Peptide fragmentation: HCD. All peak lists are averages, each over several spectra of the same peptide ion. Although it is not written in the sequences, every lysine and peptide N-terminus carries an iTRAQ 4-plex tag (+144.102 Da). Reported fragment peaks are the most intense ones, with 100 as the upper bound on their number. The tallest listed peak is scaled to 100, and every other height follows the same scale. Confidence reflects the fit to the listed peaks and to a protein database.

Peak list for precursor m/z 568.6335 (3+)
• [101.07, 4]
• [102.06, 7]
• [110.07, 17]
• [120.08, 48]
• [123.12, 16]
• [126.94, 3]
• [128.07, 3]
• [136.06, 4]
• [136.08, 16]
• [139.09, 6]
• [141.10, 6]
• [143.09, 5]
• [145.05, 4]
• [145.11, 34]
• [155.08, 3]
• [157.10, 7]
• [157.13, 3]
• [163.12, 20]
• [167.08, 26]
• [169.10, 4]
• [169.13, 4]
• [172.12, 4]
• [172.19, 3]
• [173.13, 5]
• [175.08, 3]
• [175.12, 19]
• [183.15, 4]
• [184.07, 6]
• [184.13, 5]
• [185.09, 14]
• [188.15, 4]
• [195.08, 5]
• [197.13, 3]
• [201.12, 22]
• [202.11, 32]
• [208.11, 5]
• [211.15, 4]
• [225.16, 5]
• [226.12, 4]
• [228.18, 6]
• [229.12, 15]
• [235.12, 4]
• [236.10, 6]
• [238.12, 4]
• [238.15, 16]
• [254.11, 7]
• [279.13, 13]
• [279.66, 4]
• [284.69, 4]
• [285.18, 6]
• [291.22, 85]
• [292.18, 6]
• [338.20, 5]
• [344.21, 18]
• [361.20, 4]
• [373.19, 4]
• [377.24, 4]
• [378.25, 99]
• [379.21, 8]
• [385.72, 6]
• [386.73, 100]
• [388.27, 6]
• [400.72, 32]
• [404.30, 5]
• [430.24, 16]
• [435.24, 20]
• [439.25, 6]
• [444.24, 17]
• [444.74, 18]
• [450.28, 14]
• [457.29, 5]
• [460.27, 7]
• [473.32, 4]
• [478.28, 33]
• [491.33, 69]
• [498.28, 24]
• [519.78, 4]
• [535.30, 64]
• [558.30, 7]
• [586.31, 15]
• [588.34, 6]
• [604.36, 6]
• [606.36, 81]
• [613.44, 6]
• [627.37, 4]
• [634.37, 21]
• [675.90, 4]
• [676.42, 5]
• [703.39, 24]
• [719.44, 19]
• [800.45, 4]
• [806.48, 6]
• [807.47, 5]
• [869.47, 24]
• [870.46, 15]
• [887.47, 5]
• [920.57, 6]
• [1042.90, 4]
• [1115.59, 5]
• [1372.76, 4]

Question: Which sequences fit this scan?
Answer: FSVGVS[Phospho]PSLDLSK
Probability correct: 99%

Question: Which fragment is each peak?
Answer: 378.25 y2, 291.22 y1, 606.36 y4, 491.33 y3, 535.30 b4, 120.08 imm(F), 145.11 tag ion, 478.28 b3, 167.08 internal-PS-H2O, 703.39 b6-H3PO4, 201.12 internal-SL, 634.37 b5, 719.44 y5, 229.12 internal-LD, 185.09 internal-PS, 450.28 a3, 379.21 b2, 460.27 b3-H2O, 157.10 internal-VG, 806.48 y6, 292.18 b1, 588.34 y4-H2O, 173.13 internal-SL-CO, 887.47 b8-H3PO4, 1115.59 b10-H3PO4, 800.45 b7-H3PO4, 361.20 b2-H2O, 473.32 y3-H2O

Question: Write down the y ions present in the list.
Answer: y1, y2, y3, y4, y5 and y6.

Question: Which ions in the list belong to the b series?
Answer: b1, b2, b3, b4 and b5.